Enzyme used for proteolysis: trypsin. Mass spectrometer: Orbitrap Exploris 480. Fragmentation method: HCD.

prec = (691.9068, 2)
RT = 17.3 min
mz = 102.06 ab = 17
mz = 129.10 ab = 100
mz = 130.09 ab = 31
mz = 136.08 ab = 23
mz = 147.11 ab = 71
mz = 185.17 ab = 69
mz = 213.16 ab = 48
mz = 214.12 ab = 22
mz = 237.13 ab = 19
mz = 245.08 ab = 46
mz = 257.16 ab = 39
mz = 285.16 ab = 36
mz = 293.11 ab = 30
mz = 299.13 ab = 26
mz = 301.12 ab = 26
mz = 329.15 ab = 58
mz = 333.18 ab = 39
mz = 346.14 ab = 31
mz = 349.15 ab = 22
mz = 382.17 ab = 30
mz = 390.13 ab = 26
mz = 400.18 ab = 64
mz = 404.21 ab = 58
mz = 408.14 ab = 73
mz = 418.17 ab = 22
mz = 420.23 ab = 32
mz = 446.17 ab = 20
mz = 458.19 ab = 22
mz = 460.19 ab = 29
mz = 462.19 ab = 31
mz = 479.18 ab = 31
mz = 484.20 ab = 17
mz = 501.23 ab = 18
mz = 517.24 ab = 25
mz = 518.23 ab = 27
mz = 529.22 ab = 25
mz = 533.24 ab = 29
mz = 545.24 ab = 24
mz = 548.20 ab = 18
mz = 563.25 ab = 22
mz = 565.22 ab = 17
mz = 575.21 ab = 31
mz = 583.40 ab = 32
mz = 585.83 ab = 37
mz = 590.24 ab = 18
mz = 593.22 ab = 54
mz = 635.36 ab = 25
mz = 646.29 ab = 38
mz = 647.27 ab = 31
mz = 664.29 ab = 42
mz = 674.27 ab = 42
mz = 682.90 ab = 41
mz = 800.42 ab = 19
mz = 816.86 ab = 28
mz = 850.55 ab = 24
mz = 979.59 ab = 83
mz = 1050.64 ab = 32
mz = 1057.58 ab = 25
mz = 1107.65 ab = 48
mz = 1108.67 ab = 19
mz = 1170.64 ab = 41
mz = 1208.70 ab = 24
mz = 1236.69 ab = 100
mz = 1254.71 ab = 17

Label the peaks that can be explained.
102.06 [imm. E] | 129.10 [y1-H2O] | 130.09 [y1-NH3] | 147.11 [y1] | 185.17 [a2] | 213.16 [b2] | 333.18 [y3] | 404.21 [y4] | 583.40 [b5] | 585.83 [y11++] | 635.36 [y12++] | 682.90 [p-H2O++] | 800.42 [y8] | 850.55 [b8] | 979.59 [b9] | 1050.64 [b10] | 1057.58 [y10] | 1107.65 [b11] | 1170.64 [y11] | 1208.70 [a12] | 1236.69 [b12]

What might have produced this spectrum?
LVLTRPAVEAGEK (99%)

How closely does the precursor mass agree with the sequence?
The calculated value is m/z 691.9037, and the resulting error is +4.4 ppm.